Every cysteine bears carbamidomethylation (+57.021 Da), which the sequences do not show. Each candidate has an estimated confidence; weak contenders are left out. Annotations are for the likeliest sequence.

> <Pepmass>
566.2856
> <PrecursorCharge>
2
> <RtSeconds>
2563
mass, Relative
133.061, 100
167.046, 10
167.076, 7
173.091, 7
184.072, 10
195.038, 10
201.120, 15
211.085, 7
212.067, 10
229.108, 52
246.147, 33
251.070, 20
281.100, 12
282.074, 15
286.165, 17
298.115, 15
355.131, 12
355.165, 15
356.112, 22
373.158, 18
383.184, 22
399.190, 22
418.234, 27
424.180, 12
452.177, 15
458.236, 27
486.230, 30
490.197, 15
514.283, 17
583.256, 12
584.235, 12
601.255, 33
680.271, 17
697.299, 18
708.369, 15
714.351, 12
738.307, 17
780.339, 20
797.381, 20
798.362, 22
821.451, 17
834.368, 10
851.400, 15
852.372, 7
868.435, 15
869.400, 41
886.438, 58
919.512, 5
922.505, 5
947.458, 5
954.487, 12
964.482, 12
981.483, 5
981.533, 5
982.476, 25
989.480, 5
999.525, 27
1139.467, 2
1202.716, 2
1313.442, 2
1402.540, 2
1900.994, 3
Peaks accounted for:
mz,ion
133.061,y1
246.147,y2
418.234,y4
486.230,b5
601.255,b6
714.351,b7
886.438,b9
999.525,b10
514.283,y5-NH3
211.085,b2-H2O
212.067,b2-NH3
298.115,b3-H2O
355.131,b4-H2O
583.256,b6-H2O
584.235,b6-NH3
797.381,b8-H2O
798.362,b8-NH3
868.435,b9-H2O
869.400,b9-NH3
981.483,b10-H2O
982.476,b10-NH3
Rank 1: NNSGIDITALN (high)
Mods: none
Theoretical neutral mass: 1130.5568 Da
Precursor mass error: -0.1 ppm
Explained intensity: 50%
Cleavages seen: 5 of 10
Neutral mass: 1130.557 Da

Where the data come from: Sample details: organism: Physcomitrella patens. enzyme=trypsin. Acquired on TripleTOF 5600.